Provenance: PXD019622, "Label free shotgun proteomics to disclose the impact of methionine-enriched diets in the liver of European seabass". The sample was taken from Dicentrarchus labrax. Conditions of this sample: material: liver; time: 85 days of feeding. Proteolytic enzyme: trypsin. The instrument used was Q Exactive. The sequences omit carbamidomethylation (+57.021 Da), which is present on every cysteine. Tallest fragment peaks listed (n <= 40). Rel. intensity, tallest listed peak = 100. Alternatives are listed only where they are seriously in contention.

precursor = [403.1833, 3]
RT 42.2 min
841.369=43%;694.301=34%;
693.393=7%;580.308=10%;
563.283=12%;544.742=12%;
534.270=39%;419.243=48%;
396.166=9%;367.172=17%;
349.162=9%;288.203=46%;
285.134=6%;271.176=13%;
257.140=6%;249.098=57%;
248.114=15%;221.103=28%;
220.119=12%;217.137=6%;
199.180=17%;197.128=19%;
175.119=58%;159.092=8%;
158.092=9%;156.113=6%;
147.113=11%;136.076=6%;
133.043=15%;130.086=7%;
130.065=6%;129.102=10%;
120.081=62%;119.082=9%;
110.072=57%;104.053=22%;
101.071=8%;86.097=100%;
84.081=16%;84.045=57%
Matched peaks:
- 175.119: y1+
- 288.203: y2+
- 419.243: y3+
- 534.270: y4+
- 694.301: y5+
- 841.369: y6+
- 367.172: b3+
- 158.092: y1-NH3+
- 271.176: y2-NH3+
- 544.742: y8-H2O++
- 349.162: b3-H2O+
- 257.140: internal HF-CO
- 285.134: internal HF
- 84.045: immonium Q-NH3
- 86.097: immonium L/I
- 101.071: immonium Q
- 104.053: immonium M
- 110.072: immonium H
- 120.081: immonium F
- 133.043: immonium C(cam)
Peptide: TQHFCDMLR
Conf.: 99%
Alternative assignments: none
Elemental formula: C50H78N16O15S2
Protein match: Medium-chain acyl-CoA ligase ACSF2, mitochondrial (LOC127356503, A0A8P4KM20)
Species: Dicentrarchus labrax
Precursor neutral mass: 1206.528 Da